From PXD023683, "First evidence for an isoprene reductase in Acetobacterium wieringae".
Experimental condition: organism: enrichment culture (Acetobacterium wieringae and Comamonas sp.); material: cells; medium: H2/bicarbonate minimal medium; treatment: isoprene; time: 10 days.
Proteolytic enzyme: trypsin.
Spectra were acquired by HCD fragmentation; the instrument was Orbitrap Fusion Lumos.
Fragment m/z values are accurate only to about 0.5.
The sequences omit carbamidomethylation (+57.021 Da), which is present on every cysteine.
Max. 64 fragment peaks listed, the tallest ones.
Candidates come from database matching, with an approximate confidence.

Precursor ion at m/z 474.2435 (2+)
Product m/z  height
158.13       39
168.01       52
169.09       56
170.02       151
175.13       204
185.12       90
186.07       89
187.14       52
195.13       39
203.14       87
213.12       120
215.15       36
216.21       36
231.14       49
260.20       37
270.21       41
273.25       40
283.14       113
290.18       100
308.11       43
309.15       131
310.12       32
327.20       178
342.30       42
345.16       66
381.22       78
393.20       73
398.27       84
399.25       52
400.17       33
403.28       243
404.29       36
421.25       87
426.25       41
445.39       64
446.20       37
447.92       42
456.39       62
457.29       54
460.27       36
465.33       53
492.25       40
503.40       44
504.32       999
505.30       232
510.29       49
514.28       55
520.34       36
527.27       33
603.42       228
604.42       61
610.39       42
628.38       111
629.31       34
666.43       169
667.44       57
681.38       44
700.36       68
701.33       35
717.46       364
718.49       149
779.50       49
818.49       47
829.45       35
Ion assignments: 504.32 [y4], 717.46 [y6], 403.28 [y3], 505.30 [y4 13C], 603.42 [y5], 175.13 [y1], 327.20 [b3-18], 718.49 [y6 13C], 213.12 [b2-18], 290.18 [y2], 203.14 [a2], 700.36 [y6-17], 345.16 [b3], 604.42 [y5 13C], 231.14 [b2], 818.49 [y7], 426.25 [b4-18], 158.13 [y1-17], 404.29 [y3 13C], 701.33 [y6-17 13C], 527.27 [b5-18]
Proposed peptides:
1) ETNVTLDR	almost certain
PTMs: none | Molecular formula: C38H66N12O16 | Precursor mass error: +0.5 ppm | Cleavages seen: 7 of 7 | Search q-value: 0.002 | Order not shown by the fragments: none